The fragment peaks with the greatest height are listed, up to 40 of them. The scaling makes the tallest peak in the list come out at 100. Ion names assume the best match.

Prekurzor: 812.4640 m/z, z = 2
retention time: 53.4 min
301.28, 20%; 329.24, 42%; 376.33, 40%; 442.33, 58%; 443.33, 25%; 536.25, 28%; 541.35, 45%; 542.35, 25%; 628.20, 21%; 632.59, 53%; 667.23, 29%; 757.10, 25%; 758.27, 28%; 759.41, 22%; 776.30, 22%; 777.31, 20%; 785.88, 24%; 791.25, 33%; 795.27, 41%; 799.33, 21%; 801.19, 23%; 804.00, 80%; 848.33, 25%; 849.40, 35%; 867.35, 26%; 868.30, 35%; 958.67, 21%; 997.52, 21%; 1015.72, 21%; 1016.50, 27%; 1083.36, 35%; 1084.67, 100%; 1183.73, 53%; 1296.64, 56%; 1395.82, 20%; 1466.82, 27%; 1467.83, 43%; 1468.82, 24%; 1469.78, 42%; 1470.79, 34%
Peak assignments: 376.33 -> y1, 536.25 -> y2, 667.23 -> y3, 867.35 -> y5, 1083.36 -> y7, 329.24 -> b1, 442.33 -> b2, 541.35 -> b3, 628.20 -> b4, 301.28 -> a1
Likeliest peptide: (+229.16)-VLVSESLMC(+57.02)K(+229.16) 0.99
Modified residues: a TMT 6/10/11-plex tag on the N-terminus, carbamidomethylation on C9 and a TMT 6/10/11-plex tag on K10; Elemental formula: C65[13C]8H128N14[15N]2O20S2; Precursor mass error: -0.4 ppm; Matched intensity: 25%; Organism: Homo sapiens; Measured neutral mass: 1622.913 Da; Termini: one end was not made by the enzyme; Residues whose order the peaks leave open: S6-L7

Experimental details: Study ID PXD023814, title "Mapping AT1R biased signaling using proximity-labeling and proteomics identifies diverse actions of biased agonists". The sample derives from Homo sapiens. Sample details: material: cells (streptavidin-enriched proximity-labeled proteins); genotype: doxycycline-inducible AT1R-APEX overexpression; extract: biotin-streptavidin enrichment; method: TMT multiplexed labeling, Orbitrap. Digestion protease: trypsin. The fragmentation method was CID. Fragments were measured at unit resolution, so match them within 0.5 m/z.